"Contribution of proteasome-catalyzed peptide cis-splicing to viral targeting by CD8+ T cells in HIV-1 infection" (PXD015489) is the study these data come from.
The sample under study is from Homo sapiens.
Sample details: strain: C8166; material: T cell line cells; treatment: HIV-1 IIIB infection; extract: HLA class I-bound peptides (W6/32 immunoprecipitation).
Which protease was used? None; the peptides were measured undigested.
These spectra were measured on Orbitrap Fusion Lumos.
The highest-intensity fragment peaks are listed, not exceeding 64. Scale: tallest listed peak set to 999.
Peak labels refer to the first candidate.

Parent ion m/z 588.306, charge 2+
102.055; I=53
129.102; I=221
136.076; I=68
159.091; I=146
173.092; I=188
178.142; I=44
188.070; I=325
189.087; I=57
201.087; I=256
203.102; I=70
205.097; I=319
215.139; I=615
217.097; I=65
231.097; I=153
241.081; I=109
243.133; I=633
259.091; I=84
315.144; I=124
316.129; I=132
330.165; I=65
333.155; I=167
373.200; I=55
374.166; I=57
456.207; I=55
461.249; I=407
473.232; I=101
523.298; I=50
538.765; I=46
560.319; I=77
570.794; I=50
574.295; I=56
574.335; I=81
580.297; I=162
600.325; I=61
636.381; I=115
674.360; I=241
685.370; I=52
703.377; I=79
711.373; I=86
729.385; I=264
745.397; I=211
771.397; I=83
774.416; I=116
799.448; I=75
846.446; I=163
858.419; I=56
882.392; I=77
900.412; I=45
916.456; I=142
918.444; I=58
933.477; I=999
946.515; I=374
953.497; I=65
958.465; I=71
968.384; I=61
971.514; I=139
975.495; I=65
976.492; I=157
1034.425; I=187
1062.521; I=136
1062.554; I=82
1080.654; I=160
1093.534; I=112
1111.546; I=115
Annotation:
y1 +W: 205.097
y2 +Q: 333.155
y3 +K: 461.249
y4 +V: 560.319
y5 +N: 674.360
y6 +A: 745.397
y6++: 373.200
y7 +T: 846.446
y8 +S: 933.477
y9 +E: 1062.521
b2 +LE: 243.133
b3 +S: 330.165
b9: 971.514
y2-H2O: 315.144
y2-NH3: 316.129
y8-NH3: 916.456
b9-H2O: 953.497
a2: 215.139
int. TA: 173.092
int. ST: 189.087
int. STAN: 374.166
immonium E: 102.055
immonium W: 159.091
Peptide call: LESTANVKQW [99%]
Molecular formula: C52H82N14O17
Monoisotopic mass: 1174.5982 Da
Share of listed intensity explained: 53%
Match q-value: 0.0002
Source protein: Homer protein homolog 1 (HOMER1, Q86YM7)
Location: 202-211
Organism: Homo sapiens
Observed mass: 1174.597 Da